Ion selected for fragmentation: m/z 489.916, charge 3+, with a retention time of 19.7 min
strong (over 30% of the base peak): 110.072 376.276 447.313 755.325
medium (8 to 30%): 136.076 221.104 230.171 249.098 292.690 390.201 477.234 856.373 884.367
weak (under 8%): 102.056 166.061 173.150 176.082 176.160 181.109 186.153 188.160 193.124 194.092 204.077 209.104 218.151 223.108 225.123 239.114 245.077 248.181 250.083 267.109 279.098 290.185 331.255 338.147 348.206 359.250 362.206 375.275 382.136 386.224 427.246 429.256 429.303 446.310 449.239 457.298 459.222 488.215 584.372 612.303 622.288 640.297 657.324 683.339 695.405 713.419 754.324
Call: (tmt)-C(cam)SYDEHAK(tmt) - 99%
PTMs: a TMT 6/10/11-plex tag on the N-terminus, carbamidomethylation on C1 and a TMT 6/10/11-plex tag on K8; Elemental formula: C57[13C]8H100N14[15N]2O20S; Monoisotopic mass: 1466.7230 Da; Bonds covered: 7 of 7; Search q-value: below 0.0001; Taxon: Mus musculus
Fragment assignments:
102.056 E immonium
110.072 H immonium
136.076 Y immonium
181.109 internal HA-CO
209.104 internal HA
230.171 tag ion
239.114 internal EH-CO
245.077 internal DE
249.098 internal EH-H2O
267.109 internal EH
279.098 internal YD
292.690 y3++
338.147 internal EHA
348.206 y4-H2O++
359.250 y1-NH3
362.206 a1
376.276 y1
382.136 internal DEH
390.201 b1
429.303 y2-H2O
447.313 y2
449.239 a2
459.222 b2-H2O
477.234 b2
584.372 y3
612.303 a3
622.288 b3-H2O
640.297 b3
695.405 y4-H2O
713.419 y4
755.325 b4
856.373 a5
884.367 b5

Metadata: The sample derives from Mus musculus. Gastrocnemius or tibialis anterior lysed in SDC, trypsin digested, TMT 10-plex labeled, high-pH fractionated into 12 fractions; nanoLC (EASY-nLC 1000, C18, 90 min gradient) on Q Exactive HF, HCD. The sample: material: skeletal muscle. Enzyme used for proteolysis: trypsin. Instrument for these spectra: Q Exactive HF.